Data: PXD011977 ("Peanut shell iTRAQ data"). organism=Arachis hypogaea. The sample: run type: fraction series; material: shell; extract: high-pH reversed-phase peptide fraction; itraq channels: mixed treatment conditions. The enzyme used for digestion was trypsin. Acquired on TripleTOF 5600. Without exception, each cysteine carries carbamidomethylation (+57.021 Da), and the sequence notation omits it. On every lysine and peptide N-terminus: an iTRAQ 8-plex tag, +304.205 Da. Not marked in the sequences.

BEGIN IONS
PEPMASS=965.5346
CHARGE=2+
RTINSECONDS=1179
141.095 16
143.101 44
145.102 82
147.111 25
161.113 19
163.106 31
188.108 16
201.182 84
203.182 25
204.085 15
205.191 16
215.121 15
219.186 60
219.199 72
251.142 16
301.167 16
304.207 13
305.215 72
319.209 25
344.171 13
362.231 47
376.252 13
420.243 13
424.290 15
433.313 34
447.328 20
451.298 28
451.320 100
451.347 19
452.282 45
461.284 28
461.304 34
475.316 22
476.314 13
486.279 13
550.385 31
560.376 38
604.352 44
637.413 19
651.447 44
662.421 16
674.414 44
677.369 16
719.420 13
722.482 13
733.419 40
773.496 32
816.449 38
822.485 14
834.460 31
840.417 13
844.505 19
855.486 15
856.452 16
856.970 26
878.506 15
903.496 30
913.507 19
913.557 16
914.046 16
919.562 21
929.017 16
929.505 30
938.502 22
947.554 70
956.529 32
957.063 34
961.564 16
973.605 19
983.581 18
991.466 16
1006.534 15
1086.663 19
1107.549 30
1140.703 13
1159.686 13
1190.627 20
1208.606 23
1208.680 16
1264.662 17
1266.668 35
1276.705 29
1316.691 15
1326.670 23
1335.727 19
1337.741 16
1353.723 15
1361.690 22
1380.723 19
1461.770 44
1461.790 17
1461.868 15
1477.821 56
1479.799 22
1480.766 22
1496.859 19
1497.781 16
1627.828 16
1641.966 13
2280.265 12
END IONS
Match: GIEETICTATVK
P(correct): 99%
Lower-ranked matches: n/a
Modified residues: only the fixed ones
Elemental formula: C69[13C]14H144N20[15N]2O27S
Mass error: -8.1 ppm
Explained intensity: 26%
Backbone bonds with an ion: 10 of 11
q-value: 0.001
Stretches of unproven order: E4-T5
Identified fragments: 305.215 whole tag, 362.231 b1, 447.328 a2, 451.320 y1, 475.316 b2, 550.385 y2, 604.352 b3, 651.447 y3, 722.482 y4, 816.449 b5-H2O, 834.460 b5, 947.554 b6, 956.529 p-H2O++, 1107.549 b7, 1208.606 b8, 1380.723 b10, 1461.770 b11-H2O